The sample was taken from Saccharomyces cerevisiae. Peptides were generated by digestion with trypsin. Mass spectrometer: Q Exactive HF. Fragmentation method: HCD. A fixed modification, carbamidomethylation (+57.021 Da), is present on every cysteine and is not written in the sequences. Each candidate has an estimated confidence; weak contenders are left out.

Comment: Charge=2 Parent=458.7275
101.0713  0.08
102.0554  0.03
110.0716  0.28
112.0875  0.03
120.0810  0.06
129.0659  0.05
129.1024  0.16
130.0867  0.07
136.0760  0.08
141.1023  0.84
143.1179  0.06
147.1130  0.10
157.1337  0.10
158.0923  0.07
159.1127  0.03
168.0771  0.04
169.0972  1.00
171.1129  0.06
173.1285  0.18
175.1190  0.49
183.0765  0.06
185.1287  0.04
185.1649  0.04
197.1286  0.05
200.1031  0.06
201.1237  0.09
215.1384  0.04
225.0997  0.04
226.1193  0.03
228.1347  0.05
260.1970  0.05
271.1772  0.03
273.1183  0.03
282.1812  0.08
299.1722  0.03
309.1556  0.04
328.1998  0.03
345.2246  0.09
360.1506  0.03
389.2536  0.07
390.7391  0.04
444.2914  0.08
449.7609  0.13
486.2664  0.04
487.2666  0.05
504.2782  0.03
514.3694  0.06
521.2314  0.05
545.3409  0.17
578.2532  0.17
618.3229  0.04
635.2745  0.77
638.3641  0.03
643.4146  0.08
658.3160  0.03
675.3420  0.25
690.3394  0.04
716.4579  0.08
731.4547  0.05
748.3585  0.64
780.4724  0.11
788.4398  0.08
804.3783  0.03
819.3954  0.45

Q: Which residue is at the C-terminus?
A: Arginine (R)

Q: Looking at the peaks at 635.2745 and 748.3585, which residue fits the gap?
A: The match is leucine or isoleucine (L/I): gap 113.0840, residue mass 113.0841.

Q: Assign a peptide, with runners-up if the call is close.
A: PALGGGSSDR (high)

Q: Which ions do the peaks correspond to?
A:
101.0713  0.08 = none
102.0554  0.03 = none
110.0716  0.28 = none
112.0875  0.03 = imm(R-NH3)
120.0810  0.06 = none
129.0659  0.05 = none
129.1024  0.16 = none
130.0867  0.07 = none
136.0760  0.08 = none
141.1023  0.84 = a2
143.1179  0.06 = LG-CO internal
147.1130  0.10 = none
157.1337  0.10 = AL-CO internal
158.0923  0.07 = y1-NH3
159.1127  0.03 = none
168.0771  0.04 = none
169.0972  1.00 = b2
171.1129  0.06 = LG internal
173.1285  0.18 = none
175.1190  0.49 = y1
183.0765  0.06 = none
185.1287  0.04 = AL internal
185.1649  0.04 = none
197.1286  0.05 = none
200.1031  0.06 = none
201.1237  0.09 = none
215.1384  0.04 = none
225.0997  0.04 = none
226.1193  0.03 = none
228.1347  0.05 = LGG internal
260.1970  0.05 = none
271.1772  0.03 = none
273.1183  0.03 = y2-NH3
282.1812  0.08 = b3
299.1722  0.03 = ALGG internal
309.1556  0.04 = none
328.1998  0.03 = none
345.2246  0.09 = none
360.1506  0.03 = y3-NH3
389.2536  0.07 = none
390.7391  0.04 = none
444.2914  0.08 = none
449.7609  0.13 = none
486.2664  0.04 = none
487.2666  0.05 = none
504.2782  0.03 = none
514.3694  0.06 = none
521.2314  0.05 = y5
545.3409  0.17 = none
578.2532  0.17 = y6
618.3229  0.04 = none
635.2745  0.77 = y7
638.3641  0.03 = none
643.4146  0.08 = none
658.3160  0.03 = none
675.3420  0.25 = none
690.3394  0.04 = none
716.4579  0.08 = none
731.4547  0.05 = none
748.3585  0.64 = y8
780.4724  0.11 = none
788.4398  0.08 = none
804.3783  0.03 = none
819.3954  0.45 = y9

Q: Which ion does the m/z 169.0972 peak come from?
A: m/z 169.0972 = b2; the first 2 residues (PA), charge 1+.